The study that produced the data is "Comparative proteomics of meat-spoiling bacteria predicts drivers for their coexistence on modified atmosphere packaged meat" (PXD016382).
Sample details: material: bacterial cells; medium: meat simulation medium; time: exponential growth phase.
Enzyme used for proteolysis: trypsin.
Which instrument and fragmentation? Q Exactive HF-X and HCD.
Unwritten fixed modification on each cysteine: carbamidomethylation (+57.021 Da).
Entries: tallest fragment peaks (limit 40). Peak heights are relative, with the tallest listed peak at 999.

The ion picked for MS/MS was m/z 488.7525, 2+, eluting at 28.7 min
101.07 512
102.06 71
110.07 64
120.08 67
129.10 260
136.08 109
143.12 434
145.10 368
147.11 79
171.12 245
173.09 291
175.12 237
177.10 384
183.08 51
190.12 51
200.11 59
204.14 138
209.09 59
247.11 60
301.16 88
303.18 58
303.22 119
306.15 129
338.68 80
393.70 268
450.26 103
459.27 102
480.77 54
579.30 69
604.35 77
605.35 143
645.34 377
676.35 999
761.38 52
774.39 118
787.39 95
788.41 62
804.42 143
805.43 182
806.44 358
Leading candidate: TAQPEFQR (probable)
Mods: none; Chemical formula: C42H65N13O14; Calculated mass: 975.4774 Da; Precursor error: +13.4 ppm; Explained intensity: 46%; From protein: MurR/RpiR family transcriptional regulator (RAK27_12180, A0AAW9K837); Location: 93-100; Species: Carnobacterium maltaromaticum; Measured neutral mass: 975.490 Da; Residues the ladder does not order: T1-A2, E5-F6
Peak identities: 101.07 immonium Q | 102.06 immonium E | 120.08 immonium F | 145.10 a2 | 173.09 b2 | 175.12 y1 | 301.16 b3 | 303.18 y2 | 338.68 y5^2+ | 393.70 y6-H2O^2+ | 579.30 y4 | 676.35 y5 | 787.39 y6-NH3 | 804.42 y6